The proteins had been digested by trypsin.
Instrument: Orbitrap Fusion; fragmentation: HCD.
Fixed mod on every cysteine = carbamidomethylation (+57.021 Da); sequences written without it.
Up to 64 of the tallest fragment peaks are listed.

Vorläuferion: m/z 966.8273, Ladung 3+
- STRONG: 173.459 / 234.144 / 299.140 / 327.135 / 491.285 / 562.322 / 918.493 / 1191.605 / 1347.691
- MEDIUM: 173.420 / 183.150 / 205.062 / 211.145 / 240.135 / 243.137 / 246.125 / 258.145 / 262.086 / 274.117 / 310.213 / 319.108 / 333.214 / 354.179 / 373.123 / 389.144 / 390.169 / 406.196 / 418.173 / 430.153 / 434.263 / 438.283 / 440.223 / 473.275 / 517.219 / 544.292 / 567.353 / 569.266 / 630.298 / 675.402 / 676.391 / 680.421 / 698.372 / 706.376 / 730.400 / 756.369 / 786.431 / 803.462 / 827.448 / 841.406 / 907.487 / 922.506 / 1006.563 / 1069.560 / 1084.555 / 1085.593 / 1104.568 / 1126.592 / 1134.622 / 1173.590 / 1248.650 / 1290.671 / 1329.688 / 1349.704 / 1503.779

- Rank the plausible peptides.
  YYIEKPIVQGGM[Oxidation]GVGVSWDQLAGTVSK 0.99

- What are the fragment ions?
  234.144: y2, 333.214: y3, 434.263: y4, 491.285: y5, 562.322: y6, 675.402: y7, 803.462: y8, 918.493: y9, 1104.568: y10, 1191.605: y11, 1290.671: y12, 1347.691: y13, 1503.779: y15, 327.135: b2, 440.223: b3, 569.266: b4, 907.487: b7, 1006.563: b8, 1134.622: b9, 1248.650: b11, 473.275: y5-H2O, 786.431: y8-NH3, 1173.590: y11-H2O, 1329.688: y13-H2O, 299.140: a2, 183.150: int. PI-CO, 211.145: int. PI, 240.135: int. EK-H2O, 246.125: int. SW-CO, 258.145: int. EK, 262.086: int. GGM[Oxidation], 274.117: int. SW, 310.213: int. PIV, 319.108: int. GGM[Oxidation]G, 389.144: int. SWD, 406.196: int. YIE

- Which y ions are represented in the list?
  y2, y3, y4, y5, y6, y7, y8, y9, y10, y11, y12, y13 and y15.

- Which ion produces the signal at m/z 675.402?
  The annotation at m/z 675.402 is y7, which stands for the last 7 residues (LAGTVSK), charge 1+.